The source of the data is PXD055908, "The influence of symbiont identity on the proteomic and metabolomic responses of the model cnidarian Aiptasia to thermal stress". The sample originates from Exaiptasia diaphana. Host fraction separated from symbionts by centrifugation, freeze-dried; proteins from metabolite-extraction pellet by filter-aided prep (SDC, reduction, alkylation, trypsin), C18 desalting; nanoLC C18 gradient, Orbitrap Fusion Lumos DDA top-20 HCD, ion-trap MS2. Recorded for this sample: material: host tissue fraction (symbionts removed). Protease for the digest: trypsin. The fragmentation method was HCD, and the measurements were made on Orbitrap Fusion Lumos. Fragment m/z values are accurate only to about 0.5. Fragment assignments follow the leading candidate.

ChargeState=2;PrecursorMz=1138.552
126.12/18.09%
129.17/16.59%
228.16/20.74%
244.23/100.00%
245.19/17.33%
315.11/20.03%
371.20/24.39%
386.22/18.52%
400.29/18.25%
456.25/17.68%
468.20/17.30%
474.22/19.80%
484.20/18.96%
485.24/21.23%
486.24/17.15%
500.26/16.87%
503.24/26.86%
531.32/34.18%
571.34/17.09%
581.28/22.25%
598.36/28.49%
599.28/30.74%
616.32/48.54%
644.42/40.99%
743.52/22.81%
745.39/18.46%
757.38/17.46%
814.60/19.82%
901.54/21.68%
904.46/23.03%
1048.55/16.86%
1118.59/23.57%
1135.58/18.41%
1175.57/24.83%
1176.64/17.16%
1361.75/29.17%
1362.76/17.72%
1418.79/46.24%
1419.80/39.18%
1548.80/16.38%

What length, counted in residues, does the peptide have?
22 residues in total.

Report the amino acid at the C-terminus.
K = lysine.

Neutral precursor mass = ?
2275.089 Da [(m/z − 1.00728) × 2].

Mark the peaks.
{"y2 +PK": 244.23, "y5 +TAD": 531.32, "y6 +I": 644.42, "y7 +V": 743.52, "y8 +A": 814.60, "y9 +S": 901.54, "y10 +F": 1048.55, "y11 +S": 1135.58, "y13 +PE": 1361.75, "y14 +G": 1418.79, "b2 +IN": 228.16, "b4 +GD": 400.29, "b6 +TD": 616.32, "y1-H2O": 129.17, "y11-NH3": 1118.59, "b5-NH3": 484.20, "b6-H2O": 598.36, "b6-NH3": 599.28, "y13 isotope": 1362.76, "y14 isotope": 1419.80}

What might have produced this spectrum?
1) INGDTDIEGPESFSAVITADPK (prob. 0.99)

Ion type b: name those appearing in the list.
b2, b4 and b6.

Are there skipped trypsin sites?
No.

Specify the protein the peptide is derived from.
Calx-beta domain-containing protein (A0A913YH66), residues 179 to 200.